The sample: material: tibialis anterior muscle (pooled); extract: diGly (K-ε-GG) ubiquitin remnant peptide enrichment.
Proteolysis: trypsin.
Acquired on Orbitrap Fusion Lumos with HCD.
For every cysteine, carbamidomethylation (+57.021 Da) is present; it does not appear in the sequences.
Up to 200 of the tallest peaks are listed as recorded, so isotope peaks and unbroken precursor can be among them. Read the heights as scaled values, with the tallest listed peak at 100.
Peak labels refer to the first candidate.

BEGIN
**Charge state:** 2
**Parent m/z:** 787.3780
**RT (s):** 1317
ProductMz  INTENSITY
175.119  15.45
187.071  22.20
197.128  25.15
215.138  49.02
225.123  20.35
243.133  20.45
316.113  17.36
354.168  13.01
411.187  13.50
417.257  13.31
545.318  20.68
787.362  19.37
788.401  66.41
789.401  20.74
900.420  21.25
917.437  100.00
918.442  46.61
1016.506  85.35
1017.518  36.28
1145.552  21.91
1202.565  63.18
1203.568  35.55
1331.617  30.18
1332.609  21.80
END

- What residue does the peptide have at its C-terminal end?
  R, that is, arginine.

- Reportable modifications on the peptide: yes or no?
  Yes. Present: a diglycine remnant of ubiquitin on K11.

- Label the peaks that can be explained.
  y1: 175.12
y2: 417.26
y3: 545.32
y6: 917.44
y7: 1016.51
y8: 1145.55
y9: 1202.57
y10: 1331.62
b2: 243.13
y6-NH3: 900.42
b2-H2O: 225.12
b3-H2O: 354.17
b4-H2O: 411.19
a2: 215.14
internal EG: 187.07
internal EGE: 316.11
y6+i: 918.44
y7+i: 1017.52
y9+i: 1203.57
y10+i: 1332.61

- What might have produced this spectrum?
  ELEGEVENEQK[+114.0429]R
Estimated confidence: confident
Other possibilities: none close

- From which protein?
  Myosin-1 (Myh1, Q5SX40), residues 1828 to 1839 (not unique: other genes encoding it, 1).

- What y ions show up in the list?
  y1, y2, y3, y6, y7, y8, y9 and y10.

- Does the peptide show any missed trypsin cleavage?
  No, none.